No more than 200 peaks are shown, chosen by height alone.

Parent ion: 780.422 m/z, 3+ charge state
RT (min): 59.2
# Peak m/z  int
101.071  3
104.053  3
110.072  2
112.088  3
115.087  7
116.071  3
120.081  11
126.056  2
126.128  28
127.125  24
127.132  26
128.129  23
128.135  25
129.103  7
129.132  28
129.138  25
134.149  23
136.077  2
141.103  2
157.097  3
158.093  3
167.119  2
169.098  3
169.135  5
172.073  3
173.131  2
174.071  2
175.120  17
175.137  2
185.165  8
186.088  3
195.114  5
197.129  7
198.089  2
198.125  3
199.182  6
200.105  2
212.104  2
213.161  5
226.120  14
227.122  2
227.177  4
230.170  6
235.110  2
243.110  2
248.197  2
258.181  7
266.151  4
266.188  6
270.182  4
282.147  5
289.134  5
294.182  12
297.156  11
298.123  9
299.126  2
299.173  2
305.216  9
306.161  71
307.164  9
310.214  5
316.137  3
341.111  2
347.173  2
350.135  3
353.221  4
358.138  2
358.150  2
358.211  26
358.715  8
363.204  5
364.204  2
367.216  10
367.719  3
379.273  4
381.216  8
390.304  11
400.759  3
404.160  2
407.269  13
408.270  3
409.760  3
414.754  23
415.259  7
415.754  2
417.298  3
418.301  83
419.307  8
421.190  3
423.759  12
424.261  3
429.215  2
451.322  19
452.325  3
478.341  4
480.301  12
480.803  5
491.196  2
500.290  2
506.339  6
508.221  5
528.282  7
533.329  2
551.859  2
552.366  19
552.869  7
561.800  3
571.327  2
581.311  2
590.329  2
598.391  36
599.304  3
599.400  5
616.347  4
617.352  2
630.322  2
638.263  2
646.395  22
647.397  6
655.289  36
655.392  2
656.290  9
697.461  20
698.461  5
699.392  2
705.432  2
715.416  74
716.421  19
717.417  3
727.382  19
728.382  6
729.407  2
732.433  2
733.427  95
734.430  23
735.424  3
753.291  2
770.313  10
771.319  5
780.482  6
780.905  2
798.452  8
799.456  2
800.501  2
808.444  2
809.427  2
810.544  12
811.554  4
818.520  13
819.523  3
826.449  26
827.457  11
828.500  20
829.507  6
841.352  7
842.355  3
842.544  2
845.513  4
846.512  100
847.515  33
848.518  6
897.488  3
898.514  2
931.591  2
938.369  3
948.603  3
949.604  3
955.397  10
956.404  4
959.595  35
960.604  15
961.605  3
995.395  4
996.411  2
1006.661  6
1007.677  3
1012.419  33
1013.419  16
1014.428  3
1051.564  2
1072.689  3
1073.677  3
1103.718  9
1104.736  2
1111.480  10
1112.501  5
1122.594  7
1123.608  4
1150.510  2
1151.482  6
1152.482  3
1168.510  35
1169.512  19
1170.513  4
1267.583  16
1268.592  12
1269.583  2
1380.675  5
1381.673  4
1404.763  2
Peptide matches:
1) (tmtpro)-LPMSIIIVGVGNADFSDMR (confidence 99%)
Chemical formula: C97[13C]7H172N24[15N]2O30S2
Bonds covered: 17 of 18
Protein's organism: Mus musculus
Precursor neutral mass: 2338.244 Da
Residues the ladder does not order: P2-M3
Peak labels: immonium M (104.05), immonium R-NH3 (112.09), immonium F (120.08), tag reporter (126.13), tag reporter (127.13), tag reporter (127.13), tag reporter (128.13), tag reporter (128.14), int(VG-CO) (129.10), tag reporter (129.13), tag reporter (129.14), tag reporter (134.15), int(VG) (157.10), y1-NH3+ (158.09), int(GN) (172.07), y1+ (175.12), int(IV-CO) (185.17), int(NA) (186.09), int(II-CO) (199.18), int(IV) (213.16), int(II) (227.18), int(FS) (235.11), int(GNA) (243.11), int(IVG) (270.18), y2-NH3+ (289.13), tag ion (305.22), y2+ (306.16), y2+ iso1 (307.16), int(DFS) (350.14), int(GNAD) (358.14), a1+ (390.30), y3-NH3+ (404.16), b1+ (418.30), b1+ iso1 (419.31), y3+ (421.19), int(PMSI) (429.22), y4-NH3+ (491.20), y4+ (508.22), y5-NH3+ (638.26), b3+ (646.40), b3+ iso1 (647.40), y5+ (655.29), int(PMSIII) (655.39), y5+ iso1 (656.29), a4+ (705.43), b4-H2O+ (715.42), b4-H2O+ iso1 (716.42), b4+ (733.43), b4+ iso1 (734.43), y6-NH3+ (753.29), y6+ (770.31), y6+ iso1 (771.32), a5+ (818.52), a5+ iso1 (819.52), b5-H2O+ (828.50), b5-H2O+ iso1 (829.51), y7+ (841.35), y7+ iso1 (842.36), b5+ (846.51), b5+ iso1 (847.52), b5+ iso2 (848.52), y8-NH3+ (938.37), y8+ (955.40), y8+ iso1 (956.40), b6+ (959.60), b6+ iso1 (960.60), b6+ iso2 (961.61), y9-NH3+ (995.40), y9+ (1012.42), y9+ iso1 (1013.42), y9+ iso2 (1014.43), b7+ (1072.69), y10+ (1111.48), y11-H2O+ (1150.51), y11-NH3+ (1151.48), y11-NH3+ iso1 (1152.48), y11+ (1168.51), y11+ iso1 (1169.51), y11+ iso2 (1170.51), y12+ (1267.58), y12+ iso1 (1268.59), y13+ (1380.68), y13+ iso1 (1381.67)

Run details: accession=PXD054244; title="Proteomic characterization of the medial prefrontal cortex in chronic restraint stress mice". In terms of species, the sample is from Mus musculus. Experimental condition: material: medial prefrontal cortex. The digest was prepared with trypsin. Instrument: Orbitrap Fusion Lumos.